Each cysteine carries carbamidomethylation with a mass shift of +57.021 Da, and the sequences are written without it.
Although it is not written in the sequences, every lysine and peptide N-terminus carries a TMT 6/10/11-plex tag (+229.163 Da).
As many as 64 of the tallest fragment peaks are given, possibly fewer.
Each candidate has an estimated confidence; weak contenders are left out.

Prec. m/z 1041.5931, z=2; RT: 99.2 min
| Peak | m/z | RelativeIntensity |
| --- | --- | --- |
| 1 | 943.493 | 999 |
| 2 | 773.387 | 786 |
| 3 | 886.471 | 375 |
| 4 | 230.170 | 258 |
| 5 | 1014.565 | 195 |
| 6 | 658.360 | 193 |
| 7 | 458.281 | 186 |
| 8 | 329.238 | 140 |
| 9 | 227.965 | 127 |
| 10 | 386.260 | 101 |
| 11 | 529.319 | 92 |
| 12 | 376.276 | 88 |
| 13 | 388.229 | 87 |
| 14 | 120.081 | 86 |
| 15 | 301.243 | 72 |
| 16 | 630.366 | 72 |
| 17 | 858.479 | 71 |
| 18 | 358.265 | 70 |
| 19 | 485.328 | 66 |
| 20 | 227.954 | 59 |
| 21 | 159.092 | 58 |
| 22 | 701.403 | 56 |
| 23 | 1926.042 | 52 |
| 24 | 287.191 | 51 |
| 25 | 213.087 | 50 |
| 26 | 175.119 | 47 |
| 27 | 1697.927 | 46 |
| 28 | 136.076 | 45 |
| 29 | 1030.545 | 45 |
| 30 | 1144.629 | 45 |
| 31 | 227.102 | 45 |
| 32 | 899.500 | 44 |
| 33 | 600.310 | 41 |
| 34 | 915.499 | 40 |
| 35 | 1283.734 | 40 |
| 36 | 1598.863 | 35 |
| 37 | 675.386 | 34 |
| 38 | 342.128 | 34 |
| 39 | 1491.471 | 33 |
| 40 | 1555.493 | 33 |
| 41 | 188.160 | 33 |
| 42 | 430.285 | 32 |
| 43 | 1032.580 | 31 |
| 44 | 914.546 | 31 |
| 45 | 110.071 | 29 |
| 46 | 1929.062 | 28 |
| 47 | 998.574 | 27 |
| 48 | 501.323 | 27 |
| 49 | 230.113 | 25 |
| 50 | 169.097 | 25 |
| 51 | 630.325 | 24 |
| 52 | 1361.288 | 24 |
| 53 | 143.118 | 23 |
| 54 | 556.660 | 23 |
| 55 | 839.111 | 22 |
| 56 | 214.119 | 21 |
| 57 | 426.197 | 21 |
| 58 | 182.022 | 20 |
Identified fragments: 175.119 is y1, 388.229 is y3, 600.310 is y5, 287.191 is b1, 386.260 is b2, 485.328 is b3, 1030.545 is b7, 358.265 is a2, 1032.580 is parent-H2O²⁺, 159.092 is imm(W), 230.170 is whole tag
Best candidate: GVVWEETLILLPDNVR [0.90]
Mods: only the fixed ones
Formula: C93[13C]4H157N22[15N]O27
Theoretical neutral mass: 2081.1724 Da
Error: -0.4 ppm
Backbone bonds with an ion: 7 of 15
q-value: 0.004
Source protein: RNA helicase (Mtr4, Q9Y134)
Species: Drosophila melanogaster

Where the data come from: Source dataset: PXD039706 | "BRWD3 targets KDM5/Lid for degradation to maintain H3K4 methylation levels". Derived from Drosophila melanogaster. Sample details: material: embryos; time: 18-24 h after egg laying; extract: anti-HA immunoprecipitation; mixed conditions: BRWD3-HA IP and Oregon-R control IP, 3 replicates each. Peptides were produced with trypsin as the protease. Spectra were recorded on Orbitrap Fusion using HCD fragmentation.